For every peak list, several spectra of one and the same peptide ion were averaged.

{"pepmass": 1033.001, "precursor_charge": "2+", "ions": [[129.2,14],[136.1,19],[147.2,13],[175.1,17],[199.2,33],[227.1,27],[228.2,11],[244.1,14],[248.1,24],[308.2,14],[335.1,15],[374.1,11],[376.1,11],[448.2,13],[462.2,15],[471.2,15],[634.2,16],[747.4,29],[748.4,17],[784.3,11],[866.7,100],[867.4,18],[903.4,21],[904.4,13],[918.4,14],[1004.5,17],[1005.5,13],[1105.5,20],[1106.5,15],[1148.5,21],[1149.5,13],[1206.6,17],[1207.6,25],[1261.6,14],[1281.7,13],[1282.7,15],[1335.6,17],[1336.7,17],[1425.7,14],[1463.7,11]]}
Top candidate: IIMEDGAETTTGVGELC[Carbamidomethyl]IR
Est. probability: 0.99
Calculated monoisotopic mass: 2063.9867 Da
Matched intensity: 40%
Residues whose order the peaks leave open: M3-D5, G6-A7, G12-V13, G14-L16, C17-I18
Peak annotations: 175.1 y1+; 448.2 y3+; 747.4 y6+; 903.4 y8+; 1004.5 y9+; 1105.5 y10+; 1206.6 y11+; 1335.6 y12+; 1463.7 y14+; 227.1 b2+; 199.2 a2+; 748.4 y6+ M+1; 904.4 y8+ M+1; 1005.5 y9+ M+1; 1106.5 y10+ M+1; 1336.7 y12+ M+1

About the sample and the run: Sample organism: Zea mays. Tandem mass spectra were obtained by HCD. The fragment scans are low resolution (about ±0.5 m/z).